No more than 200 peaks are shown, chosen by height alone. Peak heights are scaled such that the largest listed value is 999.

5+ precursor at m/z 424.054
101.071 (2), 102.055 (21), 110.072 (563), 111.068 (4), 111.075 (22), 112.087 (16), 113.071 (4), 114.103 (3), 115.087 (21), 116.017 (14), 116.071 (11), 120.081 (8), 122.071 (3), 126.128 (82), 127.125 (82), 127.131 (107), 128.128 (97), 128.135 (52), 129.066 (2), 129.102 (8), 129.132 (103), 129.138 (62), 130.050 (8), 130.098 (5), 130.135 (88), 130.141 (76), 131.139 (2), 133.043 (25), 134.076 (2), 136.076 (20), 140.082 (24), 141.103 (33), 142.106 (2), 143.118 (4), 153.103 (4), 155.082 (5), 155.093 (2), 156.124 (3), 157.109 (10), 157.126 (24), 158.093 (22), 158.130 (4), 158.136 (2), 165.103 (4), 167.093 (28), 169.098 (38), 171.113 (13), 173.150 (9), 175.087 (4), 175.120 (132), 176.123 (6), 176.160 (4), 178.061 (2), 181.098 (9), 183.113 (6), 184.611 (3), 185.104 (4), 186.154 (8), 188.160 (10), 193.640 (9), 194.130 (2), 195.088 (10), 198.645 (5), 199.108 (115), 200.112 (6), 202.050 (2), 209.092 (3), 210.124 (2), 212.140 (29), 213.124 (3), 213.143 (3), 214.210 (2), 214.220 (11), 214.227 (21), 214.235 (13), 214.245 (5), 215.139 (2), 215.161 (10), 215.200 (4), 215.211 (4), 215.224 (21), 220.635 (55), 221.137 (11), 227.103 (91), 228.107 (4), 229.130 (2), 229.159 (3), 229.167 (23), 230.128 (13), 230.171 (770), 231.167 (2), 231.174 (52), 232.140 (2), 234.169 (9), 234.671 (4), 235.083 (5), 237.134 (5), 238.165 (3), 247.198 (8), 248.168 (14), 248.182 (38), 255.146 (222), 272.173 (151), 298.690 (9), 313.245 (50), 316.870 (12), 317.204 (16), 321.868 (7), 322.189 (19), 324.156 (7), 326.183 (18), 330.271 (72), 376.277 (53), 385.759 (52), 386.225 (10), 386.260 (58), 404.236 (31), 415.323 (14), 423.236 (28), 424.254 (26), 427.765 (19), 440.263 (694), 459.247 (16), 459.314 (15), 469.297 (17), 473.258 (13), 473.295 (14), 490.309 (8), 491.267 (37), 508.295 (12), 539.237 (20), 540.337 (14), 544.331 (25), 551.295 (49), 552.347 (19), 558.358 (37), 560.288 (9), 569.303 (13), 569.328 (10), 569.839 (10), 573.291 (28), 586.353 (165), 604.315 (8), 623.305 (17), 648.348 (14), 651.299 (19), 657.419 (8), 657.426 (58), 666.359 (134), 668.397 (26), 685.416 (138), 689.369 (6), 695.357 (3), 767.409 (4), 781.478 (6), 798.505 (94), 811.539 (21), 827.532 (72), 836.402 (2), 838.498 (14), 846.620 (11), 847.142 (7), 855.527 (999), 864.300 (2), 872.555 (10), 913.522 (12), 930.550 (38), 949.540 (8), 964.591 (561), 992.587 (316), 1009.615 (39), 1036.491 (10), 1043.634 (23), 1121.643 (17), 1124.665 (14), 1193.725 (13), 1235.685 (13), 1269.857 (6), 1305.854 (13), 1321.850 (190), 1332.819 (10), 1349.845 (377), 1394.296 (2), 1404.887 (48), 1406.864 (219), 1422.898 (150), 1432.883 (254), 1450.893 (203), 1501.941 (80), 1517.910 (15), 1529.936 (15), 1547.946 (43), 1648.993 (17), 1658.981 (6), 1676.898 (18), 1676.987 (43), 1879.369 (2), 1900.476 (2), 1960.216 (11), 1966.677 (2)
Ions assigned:
175.120: y1 +R
272.173: y2 +P
440.263: y4 +PA
220.635: y4^2
569.303: y5 +E
666.359: y6 +P
767.409: y7 +T
1124.665: y8 +K[TMT6plex]
193.640: b1^2 +[TMT6plex]-R
229.159: b2^2 +A
586.353: b3 +E
685.416: b4 +V
798.505: b5 +L
855.527: b6 +G
992.587: b7 +H
1349.845: b8 +K[TMT6plex]
1450.893: b9 +T
1547.946: b10 +P
1676.987: b11 +E
157.109: y1-H2O
158.093: y1-NH3
255.146: y2-NH3
326.183: y3-NH3
551.295: y5-H2O
648.348: y6-H2O
569.328: b3-NH3
668.397: b4-NH3
781.478: b5-NH3
838.498: b6-NH3
1332.819: b8-NH3
1432.883: b9-H2O
1529.936: b10-H2O
1658.981: b11-H2O
558.358: a3
657.426: a4
827.532: a6
964.591: a7
1321.850: a8
1422.898: a9
1648.993: a11
141.103: internal-PA-CO
143.118: internal-LG-CO
167.093: internal-GH-CO
169.098: internal-PA
171.113: internal-LG
181.098: internal-TP-H2O
195.088: internal-GH
199.108: internal-TP
209.092: internal-PE-H2O
227.103: internal-PE
324.156: internal-PEP
459.314: internal-K[TMT6plex]T
552.347: internal-GHK[TMT6plex]
102.055: immonium E
110.072: immonium H
112.087: immonium R-NH3
230.171: tag ion
126.128: tag reporter
127.125: tag reporter
127.131: tag reporter
128.128: tag reporter
128.135: tag reporter
129.132: tag reporter
129.138: tag reporter
130.135: tag reporter
130.141: tag reporter
131.139: tag reporter
111.075: immonium H 13C
142.106: internal-PA-CO 13C
176.123: y1 13C
200.112: internal-TP 13C
221.137: y4^2 13C
228.107: internal-PE 13C
231.174: tag ion 13C
Proposed peptide: [TMT6plex]-RAEVLGHK[TMT6plex]TPEPAPR (prob. 0.99)
Modifications: a TMT 6/10/11-plex tag on the N-terminus and a TMT 6/10/11-plex tag on K8; Formula: C88[13C]8H160N26[15N]2O25; Monoisotopic mass: 2115.2319 Da; Species: Homo sapiens; Measured neutral mass: 2115.234 Da

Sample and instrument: Sample origin: Homo sapiens. Conditions of this sample: strain: iPSC line with NKX2-1 GFP and SFTPC tdTomato reporters; material: iPSC-derived alveolar epithelial type 2 cells; genotype: doxycycline-inducible KRAS G12D in AAVS1; extract: whole proteome; tmt mix: doxycycline vs vehicle. The protease used was trypsin. Acquired on Q Exactive HF-X. The software merged each recognised isotope cluster into one peak at charge 1.